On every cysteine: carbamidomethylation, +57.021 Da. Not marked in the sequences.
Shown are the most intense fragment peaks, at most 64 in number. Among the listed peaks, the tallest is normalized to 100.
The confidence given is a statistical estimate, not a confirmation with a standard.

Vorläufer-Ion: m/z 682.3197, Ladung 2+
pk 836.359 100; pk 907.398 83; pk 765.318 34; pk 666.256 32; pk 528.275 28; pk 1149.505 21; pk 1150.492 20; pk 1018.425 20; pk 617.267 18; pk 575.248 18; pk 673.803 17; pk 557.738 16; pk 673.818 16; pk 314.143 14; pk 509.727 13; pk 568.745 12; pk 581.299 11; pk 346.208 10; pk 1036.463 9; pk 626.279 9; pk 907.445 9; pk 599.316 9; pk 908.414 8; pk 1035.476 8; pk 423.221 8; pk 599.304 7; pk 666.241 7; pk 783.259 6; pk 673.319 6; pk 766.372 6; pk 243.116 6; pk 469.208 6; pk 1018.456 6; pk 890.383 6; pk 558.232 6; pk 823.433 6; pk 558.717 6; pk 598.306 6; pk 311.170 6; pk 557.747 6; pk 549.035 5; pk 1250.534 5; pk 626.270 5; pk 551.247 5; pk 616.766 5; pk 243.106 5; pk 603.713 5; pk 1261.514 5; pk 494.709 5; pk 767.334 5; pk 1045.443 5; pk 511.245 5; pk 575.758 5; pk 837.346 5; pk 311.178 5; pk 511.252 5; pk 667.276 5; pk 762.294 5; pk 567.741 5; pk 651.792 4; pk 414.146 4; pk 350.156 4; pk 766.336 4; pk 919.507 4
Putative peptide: ITNQAAVY(+79.97)FEK 99%
Modified residues: phosphorylation on Y8
Precursor error: +2.0 ppm
Matched intensity: 62%
Bond coverage: 7 of 10
Protein: Stress-induced-phosphoprotein 1 (STIP1, P31948)
Residues: 262-272
Protein's organism: Homo sapiens
Interpreted peaks:
pk 836.359 100 (y(6)); pk 907.398 83 (y(7)); pk 765.318 34 (y(5)); pk 666.256 32 (y(4)); pk 528.275 28 (b(5)); pk 1149.505 21 (y(9)); pk 1150.492 20 (none); pk 1018.425 20 (y(8)-NH3); pk 617.267 18 (y(10)-NH3²⁺); pk 575.248 18 (y(9)²⁺); pk 673.803 17 (parent-NH3²⁺); pk 557.738 16 (none); pk 673.818 16 (none); pk 314.143 14 (internal NQA); pk 509.727 13 (y(8)-NH3²⁺); pk 568.745 12 (none); pk 581.299 11 (b(6)-H2O); pk 346.208 10 (none); pk 1036.463 9 (none); pk 626.279 9 (none); pk 907.445 9 (none); pk 599.316 9 (b(6)); pk 908.414 8 (none); pk 1035.476 8 (none); pk 423.221 8 (y(3)); pk 599.304 7 (none); pk 666.241 7 (none); pk 783.259 6 (none); pk 673.319 6 (parent-H2O²⁺); pk 766.372 6 (none); pk 243.116 6 (none); pk 469.208 6 (none); pk 1018.456 6 (none); pk 890.383 6 (y(7)-NH3); pk 558.232 6 (none); pk 823.433 6 (none); pk 558.717 6 (none); pk 598.306 6 (none); pk 311.170 6 (b(3)-H2O); pk 557.747 6 (none); pk 549.035 5 (none); pk 1250.534 5 (y(10)); pk 626.270 5 (none); pk 551.247 5 (none); pk 616.766 5 (y(10)-H2O²⁺); pk 243.106 5 (internal NQ); pk 603.713 5 (none); pk 1261.514 5 (none); pk 494.709 5 (none); pk 767.334 5 (none); pk 1045.443 5 (none); pk 511.245 5 (none); pk 575.758 5 (none); pk 837.346 5 (none); pk 311.178 5 (none); pk 511.252 5 (b(5)-NH3); pk 667.276 5 (none); pk 762.294 5 (none); pk 567.741 5 (none); pk 651.792 4 (none); pk 414.146 4 (none); pk 350.156 4 (none); pk 766.336 4 (none); pk 919.507 4 (none)

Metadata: Material from Homo sapiens was analysed. Experimental condition: strain: HEK293T; material: cell lysate; extract: TiO2 phosphopeptide enrichment. enzyme=trypsin.